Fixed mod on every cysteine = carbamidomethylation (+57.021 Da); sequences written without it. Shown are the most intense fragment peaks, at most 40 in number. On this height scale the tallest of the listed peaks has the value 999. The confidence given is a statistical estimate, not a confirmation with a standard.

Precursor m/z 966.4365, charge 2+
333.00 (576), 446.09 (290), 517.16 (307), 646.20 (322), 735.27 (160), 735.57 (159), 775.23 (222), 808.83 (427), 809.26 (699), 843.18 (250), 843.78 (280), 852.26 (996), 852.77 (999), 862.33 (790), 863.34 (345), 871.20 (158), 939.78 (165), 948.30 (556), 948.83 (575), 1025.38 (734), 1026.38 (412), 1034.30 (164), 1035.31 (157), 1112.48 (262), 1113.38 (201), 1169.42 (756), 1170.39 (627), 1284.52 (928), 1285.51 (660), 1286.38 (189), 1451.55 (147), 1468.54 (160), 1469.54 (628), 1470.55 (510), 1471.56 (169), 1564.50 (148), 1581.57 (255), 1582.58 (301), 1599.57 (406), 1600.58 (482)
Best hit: EVSFGQDGSYSEEAIGTR
Conf.: confident, 99%
Alternatives: nothing close
Elemental formula: C81H122N22O33
Calculated monoisotopic mass: 1930.8545 Da
Precursor mass error: +2.1 ppm
Explained intensity: 75%
Bond coverage: 13 of 17
Neutral mass: 1930.858 Da
Order not shown by the fragments: E1-V2, G5-Q6, G16-R18
Assignments: 333.00 is y3 +GTR, 446.09 is y4 +I, 517.16 is y5 +A, 646.20 is y6 +E, 775.23 is y7 +E, 862.33 is y8 +S, 1025.38 is y9 +Y, 1112.48 is y10 +S, 1169.42 is y11 +G, 1284.52 is y12 +D, 1469.54 is y14 +GQ, 735.57 is y14^2+, 809.26 is y15^2+ +F, 852.77 is y16^2+ +S, 1599.57 is b15, 1451.55 is y14-H2O, 843.18 is y16-H2O^2+, 1468.54 is b14-H2O, 1581.57 is b15-H2O, 1582.58 is b15-NH3, 863.34 is y8 isotope, 1026.38 is y9 isotope, 1113.38 is y10 isotope, 1170.39 is y11 isotope, 1285.51 is y12 isotope, 1470.55 is y14 isotope, 1600.58 is b15 isotope

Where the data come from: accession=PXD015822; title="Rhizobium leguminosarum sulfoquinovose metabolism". The sample originates from Rhizobium cf. leguminosarum. Digest: trypsin. MS instrument: LTQ Orbitrap Elite | fragmentation: CID. Fragment masses are of low resolution, good to about 0.5 m/z.